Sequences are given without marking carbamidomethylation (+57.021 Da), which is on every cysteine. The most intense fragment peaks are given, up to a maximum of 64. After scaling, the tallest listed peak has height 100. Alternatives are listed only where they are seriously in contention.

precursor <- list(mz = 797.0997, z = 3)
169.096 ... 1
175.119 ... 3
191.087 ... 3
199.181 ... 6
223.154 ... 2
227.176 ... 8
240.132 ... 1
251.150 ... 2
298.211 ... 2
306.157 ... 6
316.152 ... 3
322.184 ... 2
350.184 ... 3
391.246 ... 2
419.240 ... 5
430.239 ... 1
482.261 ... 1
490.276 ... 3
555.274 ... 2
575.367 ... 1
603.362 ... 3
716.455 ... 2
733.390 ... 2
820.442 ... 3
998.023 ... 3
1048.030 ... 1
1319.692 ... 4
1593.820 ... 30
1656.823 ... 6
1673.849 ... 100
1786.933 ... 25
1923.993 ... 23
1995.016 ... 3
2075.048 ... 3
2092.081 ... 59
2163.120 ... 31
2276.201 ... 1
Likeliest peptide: LLAPAHLPQEQSQRPGHVPSAR 0.99
Elemental formula: C104H169N35O30
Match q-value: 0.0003
Protein match: Sulfurtransferase (SRIMR7_16605, A0ABY3Z0J4)
Protein positions: 175-196
Taxon: Streptomyces rimosus
Stretches of unproven order: P8-E10, Q11-R14, P15-V18, P19-A21
Marked peaks: y1+ +R at 175.119, y4+ +PSA at 430.239, y8+ at 820.442, y12+ at 1319.692, y15+ +PQE at 1673.849, y16+ +L at 1786.933, y17+ +H at 1923.993, y18+ +A at 1995.016, y18++ at 998.023, y19+ +P at 2092.081, y20+ +A at 2163.120, y21+ +L at 2276.201, b2+ +LL at 227.176, b3+ +A at 298.211, b6+ +PAH at 603.362, y15-NH3+ at 1656.823, y19-NH3+ at 2075.048, a2+ at 199.181, a6+ at 575.367, int AP at 169.096, int HL-CO at 223.154, int APA at 240.132, int HL at 251.150, int PAH at 306.157, int PAHL at 419.240

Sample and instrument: Species sampled: Streptomyces rimosus subsp. rimosus. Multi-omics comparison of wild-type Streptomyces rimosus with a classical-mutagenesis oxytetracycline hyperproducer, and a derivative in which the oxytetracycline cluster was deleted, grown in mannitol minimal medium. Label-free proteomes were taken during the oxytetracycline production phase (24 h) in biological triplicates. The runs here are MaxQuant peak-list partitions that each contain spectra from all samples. Sample details: material: cells. The protease here was trypsin. The mass spectrometer was Q Exactive HF. These are deconvoluted peaks, so an ion of higher charge, the precursor included, can appear at its 1+ m/z.